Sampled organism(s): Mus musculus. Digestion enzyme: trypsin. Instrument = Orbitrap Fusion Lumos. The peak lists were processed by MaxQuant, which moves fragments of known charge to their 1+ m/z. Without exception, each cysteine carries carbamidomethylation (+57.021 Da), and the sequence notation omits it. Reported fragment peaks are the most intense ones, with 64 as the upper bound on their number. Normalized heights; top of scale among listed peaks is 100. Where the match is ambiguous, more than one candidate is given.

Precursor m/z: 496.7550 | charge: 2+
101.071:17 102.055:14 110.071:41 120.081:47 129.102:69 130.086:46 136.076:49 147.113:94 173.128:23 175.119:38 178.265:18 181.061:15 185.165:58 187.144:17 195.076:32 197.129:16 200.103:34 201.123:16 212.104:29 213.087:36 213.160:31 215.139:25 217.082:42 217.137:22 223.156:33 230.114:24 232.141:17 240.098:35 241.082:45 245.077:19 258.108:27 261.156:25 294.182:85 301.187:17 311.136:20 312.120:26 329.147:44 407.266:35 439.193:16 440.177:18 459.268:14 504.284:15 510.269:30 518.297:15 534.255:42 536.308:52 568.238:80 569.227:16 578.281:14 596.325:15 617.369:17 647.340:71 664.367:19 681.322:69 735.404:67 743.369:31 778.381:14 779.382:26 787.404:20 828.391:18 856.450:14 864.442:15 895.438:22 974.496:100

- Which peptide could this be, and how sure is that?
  {"QEAQELFK": "very strong"}

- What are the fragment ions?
  101.071 → a1
102.055 → imm E
120.081 → imm F
129.102 → y1-H2O
130.086 → y1-NH3
147.113 → y1
200.103 → int AQ
230.114 → a2
240.098 → b2-H2O
241.082 → b2-NH3
258.108 → b2
294.182 → y2
311.136 → b3-H2O
312.120 → b3-NH3
329.147 → b3
407.266 → y3
439.193 → b4-H2O
440.177 → b4-NH3
518.297 → y4-H2O
536.308 → y4
568.238 → b5-H2O
647.340 → y5-NH3
664.367 → y5
681.322 → b6-H2O
735.404 → y6
828.391 → b7-H2O
864.442 → y7

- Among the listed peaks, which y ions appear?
  y1, y2, y3, y4, y5, y6 and y7.

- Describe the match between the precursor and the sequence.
  Calculated m/z 496.7560 implies an error of -2.0 ppm.

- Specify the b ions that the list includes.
  b2 and b3.